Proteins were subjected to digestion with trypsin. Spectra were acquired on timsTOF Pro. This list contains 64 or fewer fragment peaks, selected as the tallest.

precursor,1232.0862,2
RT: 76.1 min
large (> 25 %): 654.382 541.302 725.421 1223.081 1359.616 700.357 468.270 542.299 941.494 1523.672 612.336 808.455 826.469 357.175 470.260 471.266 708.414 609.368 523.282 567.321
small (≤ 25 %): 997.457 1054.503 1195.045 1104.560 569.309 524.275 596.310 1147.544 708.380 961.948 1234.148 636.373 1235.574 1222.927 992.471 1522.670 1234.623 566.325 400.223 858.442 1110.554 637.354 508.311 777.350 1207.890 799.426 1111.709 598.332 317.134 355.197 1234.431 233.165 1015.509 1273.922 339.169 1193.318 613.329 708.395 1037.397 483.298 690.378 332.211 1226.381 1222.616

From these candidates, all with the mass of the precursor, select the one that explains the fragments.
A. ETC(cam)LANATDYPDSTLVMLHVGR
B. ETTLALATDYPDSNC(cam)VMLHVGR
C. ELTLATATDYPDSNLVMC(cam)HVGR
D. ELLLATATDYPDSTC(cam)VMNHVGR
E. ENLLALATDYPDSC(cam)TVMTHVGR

Option: E; peptide: ENLLALATDYPDSC(cam)TVMTHVGR. How many b and y ions does each candidate match? 1 for A, 1 for B, 1 for C, 1 for D and 18 for E.

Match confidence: 99%
Fragment ions:
- b3-H2O, 339.169
- b3, 357.175
- y4, 468.270
- b4, 470.260
- b5-H2O, 523.282
- b5-NH3, 524.275
- b5, 541.302
- y5, 569.309
- b6-H2O, 636.373
- b6-NH3, 637.354
- b6, 654.382
- y6, 700.357
- b7-NH3, 708.395
- b7, 725.421
- y7, 799.426
- b8-H2O, 808.455
- b8, 826.469
- b9, 941.494
- y17++, 961.948
- y18++, 997.457
- b10, 1104.560
- y20++, 1110.554
- y10, 1147.544
- p-H2O++, 1223.081
- y12, 1359.616
- y13, 1522.670